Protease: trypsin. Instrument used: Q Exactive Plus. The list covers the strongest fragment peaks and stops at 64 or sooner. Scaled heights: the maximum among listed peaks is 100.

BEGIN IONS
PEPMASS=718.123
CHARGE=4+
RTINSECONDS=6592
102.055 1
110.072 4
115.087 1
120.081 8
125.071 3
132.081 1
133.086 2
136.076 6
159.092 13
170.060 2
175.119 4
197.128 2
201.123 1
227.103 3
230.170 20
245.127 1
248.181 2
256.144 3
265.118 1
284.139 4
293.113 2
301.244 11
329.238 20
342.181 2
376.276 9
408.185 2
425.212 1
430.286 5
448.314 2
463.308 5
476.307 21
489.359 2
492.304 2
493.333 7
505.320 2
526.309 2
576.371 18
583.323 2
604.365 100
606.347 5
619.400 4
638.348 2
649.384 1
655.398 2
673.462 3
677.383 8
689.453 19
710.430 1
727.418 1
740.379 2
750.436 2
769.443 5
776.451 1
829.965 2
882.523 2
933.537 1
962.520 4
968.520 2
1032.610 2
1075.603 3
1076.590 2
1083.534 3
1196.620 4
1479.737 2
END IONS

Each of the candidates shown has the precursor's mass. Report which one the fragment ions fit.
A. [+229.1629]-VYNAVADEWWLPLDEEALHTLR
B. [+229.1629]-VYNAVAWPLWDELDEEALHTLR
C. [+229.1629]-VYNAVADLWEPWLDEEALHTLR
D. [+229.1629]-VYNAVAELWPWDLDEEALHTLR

Best fit: C
Matching b and y ions: 12 for A, 11 for B, 15 for C and 11 for D.

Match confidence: near certain
Interpreted peaks: 102.055 (imm E), 110.072 (imm H), 136.076 (imm Y), 159.092 (imm W), 175.119 (y1), 230.170 (cleaved tag), 301.244 (a1), 329.238 (b1), 492.304 (b2), 526.309 (y4), 606.347 (b3), 649.384 (a4), 677.383 (b4), 710.430 (y6), 740.379 (y12++), 776.451 (b5), 962.520 (b7), 968.520 (y8), 1075.603 (b8), 1083.534 (y9), 1196.620 (y10), 1479.737 (y12)